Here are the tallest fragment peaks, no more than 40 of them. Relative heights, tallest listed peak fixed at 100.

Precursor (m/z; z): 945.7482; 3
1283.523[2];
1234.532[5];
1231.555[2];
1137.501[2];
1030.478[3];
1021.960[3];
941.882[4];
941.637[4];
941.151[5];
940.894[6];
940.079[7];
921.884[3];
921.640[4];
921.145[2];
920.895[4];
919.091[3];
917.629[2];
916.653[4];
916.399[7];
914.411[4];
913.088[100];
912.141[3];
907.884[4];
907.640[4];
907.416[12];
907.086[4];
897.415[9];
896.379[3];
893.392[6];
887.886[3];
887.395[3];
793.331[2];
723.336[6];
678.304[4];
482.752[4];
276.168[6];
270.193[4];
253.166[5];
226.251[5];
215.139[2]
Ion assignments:
276.168,y2
678.304,y6
793.331,y7
1137.501,y10
1283.523,y23++
270.193,b2
1021.960,b18++
1234.532,y23-H3PO4++
253.166,b2-NH3
482.752,b9-H3PO4++
1030.478,b19-H3PO4++
1231.555,b23-H3PO4++
913.088,p-H3PO4+++
940.079,p-NH3+++
Best hit: IRPAGS[Phospho]REDMTFGAEESKDESGETR (prob. 0.90)
Modified residues: phosphorylation on S6 | Monoisotopic mass: 2834.2178 Da | Precursor error: +1.7 ppm | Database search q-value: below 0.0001 | Order taken from the database: I1-R2, P3-E15, E16-K18, E20-E23, T24-R25

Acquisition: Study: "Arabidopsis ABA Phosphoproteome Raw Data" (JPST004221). The analysed material came from Arabidopsis thaliana. The sample: strain: Col-0; genotype: wild type; material: shoot; treatment: abscisic acid (ABA); dose: 50 µM; time: 90 min; extract: phosphopeptide enrichment (HAMMOC). Cleavage enzyme: trypsin. Acquisition: HCD on Q Exactive.